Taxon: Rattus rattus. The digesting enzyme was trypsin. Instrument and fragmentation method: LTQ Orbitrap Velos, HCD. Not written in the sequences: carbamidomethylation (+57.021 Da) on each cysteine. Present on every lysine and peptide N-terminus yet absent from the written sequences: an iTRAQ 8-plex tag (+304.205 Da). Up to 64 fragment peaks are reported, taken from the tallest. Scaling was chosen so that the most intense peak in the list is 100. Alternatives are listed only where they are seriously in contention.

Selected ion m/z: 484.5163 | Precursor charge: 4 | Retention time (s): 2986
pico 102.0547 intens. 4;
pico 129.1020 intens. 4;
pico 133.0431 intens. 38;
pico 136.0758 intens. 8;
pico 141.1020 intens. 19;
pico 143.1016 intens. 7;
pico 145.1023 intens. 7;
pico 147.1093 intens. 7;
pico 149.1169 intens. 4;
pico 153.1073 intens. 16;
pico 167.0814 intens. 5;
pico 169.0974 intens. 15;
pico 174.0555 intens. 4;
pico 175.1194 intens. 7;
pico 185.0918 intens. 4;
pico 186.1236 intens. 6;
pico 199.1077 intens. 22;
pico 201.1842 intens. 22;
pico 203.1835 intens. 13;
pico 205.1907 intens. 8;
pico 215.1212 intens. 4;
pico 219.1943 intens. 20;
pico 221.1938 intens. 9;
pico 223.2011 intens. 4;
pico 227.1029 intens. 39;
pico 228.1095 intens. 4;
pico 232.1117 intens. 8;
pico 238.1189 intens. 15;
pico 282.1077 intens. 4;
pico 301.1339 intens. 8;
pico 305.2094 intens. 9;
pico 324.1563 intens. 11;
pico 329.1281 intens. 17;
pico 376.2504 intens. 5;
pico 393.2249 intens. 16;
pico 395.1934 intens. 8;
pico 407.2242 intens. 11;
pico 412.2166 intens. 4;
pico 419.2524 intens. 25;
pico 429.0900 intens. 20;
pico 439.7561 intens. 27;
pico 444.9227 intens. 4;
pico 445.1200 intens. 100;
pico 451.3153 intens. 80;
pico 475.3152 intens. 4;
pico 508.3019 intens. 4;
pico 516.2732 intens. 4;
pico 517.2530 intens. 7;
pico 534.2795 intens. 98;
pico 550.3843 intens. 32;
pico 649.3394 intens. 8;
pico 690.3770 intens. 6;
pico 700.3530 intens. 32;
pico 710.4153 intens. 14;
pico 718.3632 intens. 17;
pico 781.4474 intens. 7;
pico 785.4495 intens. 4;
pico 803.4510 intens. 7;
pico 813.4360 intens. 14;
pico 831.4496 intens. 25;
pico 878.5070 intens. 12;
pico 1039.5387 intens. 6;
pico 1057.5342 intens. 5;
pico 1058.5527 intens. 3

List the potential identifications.
NDPSLPEPACVK (near certain, 99%)

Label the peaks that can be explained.
E immonium = 102.0547, C(cam) immonium = 133.0431, internal PA-CO = 141.1020, internal PS-H2O = 167.0814, internal PA = 169.0974, internal PS = 185.0918, internal PE-CO = 199.1077, internal PE = 227.1029, internal PE 13C = 228.1095, whole tag = 305.2094, internal PEP = 324.1563, internal PAC = 329.1281, internal PEPA = 395.1934, b1 = 419.2524, y5++ = 439.7561, y1 = 451.3153, b2-H2O = 516.2732, b2-NH3 = 517.2530, b2 = 534.2795, y2 = 550.3843, a4 = 690.3770, b4-H2O = 700.3530, y3 = 710.4153, b4 = 718.3632, y4 = 781.4474, a5 = 803.4510, b5-H2O = 813.4360, b5 = 831.4496, y5 = 878.5070, b7-H2O = 1039.5387, b7 = 1057.5342, b7 13C = 1058.5527

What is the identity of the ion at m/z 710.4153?
Ion: y3. m/z: 710.4153. Corresponds to the last 3 residues (CVK), charge 1+.

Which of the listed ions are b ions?
b1, b2, b4, b5 and b7.

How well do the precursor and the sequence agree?
The deviation from the calculated m/z of 484.5171 is -1.6 ppm.